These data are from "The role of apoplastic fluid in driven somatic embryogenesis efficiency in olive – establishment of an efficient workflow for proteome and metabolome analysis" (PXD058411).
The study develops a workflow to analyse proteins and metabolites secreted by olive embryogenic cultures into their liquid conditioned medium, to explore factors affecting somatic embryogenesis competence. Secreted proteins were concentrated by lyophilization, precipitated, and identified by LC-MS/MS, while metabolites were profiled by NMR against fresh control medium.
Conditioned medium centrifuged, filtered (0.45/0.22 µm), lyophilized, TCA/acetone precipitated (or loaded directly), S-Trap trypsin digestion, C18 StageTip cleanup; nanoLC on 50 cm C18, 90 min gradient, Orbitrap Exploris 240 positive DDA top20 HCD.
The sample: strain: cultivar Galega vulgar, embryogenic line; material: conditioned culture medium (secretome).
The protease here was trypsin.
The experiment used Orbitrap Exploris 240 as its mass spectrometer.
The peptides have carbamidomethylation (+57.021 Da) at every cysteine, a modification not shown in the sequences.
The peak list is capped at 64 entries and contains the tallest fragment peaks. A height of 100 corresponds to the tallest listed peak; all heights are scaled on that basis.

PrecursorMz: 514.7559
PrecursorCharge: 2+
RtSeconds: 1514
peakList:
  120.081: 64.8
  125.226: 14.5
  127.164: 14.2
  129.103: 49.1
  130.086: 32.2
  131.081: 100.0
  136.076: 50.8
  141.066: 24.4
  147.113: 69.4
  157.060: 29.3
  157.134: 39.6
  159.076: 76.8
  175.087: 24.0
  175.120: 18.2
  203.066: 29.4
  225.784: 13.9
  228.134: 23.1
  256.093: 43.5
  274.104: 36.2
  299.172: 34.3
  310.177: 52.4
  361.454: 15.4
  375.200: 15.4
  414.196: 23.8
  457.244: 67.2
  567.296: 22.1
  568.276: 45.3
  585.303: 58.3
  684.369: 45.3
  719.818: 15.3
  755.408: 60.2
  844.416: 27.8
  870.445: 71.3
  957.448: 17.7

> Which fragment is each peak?
147.11 y1 | 310.18 y2 | 457.24 y3 | 585.30 y4 | 684.37 y5 | 755.41 y6 | 159.08 b2 | 274.10 b3 | 129.10 y1-H2O | 130.09 y1-NH3 | 567.30 y4-H2O | 568.28 y4-NH3 | 141.07 b2-H2O | 256.09 b3-H2O | 131.08 a2 | 203.07 internal SD | 228.13 internal VQ | 299.17 internal AVQ | 375.20 internal VQF | 414.20 internal DAVQ | 120.08 imm(F) | 136.08 imm(Y)

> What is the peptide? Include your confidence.
  ASDAVQFYK	confident

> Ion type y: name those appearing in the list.
y1, y2, y3, y4, y5 and y6.

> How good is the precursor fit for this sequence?
The calculated m/z equals 514.7560; accordingly, the error equals -0.2 ppm.

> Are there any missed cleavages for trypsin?
No site was missed.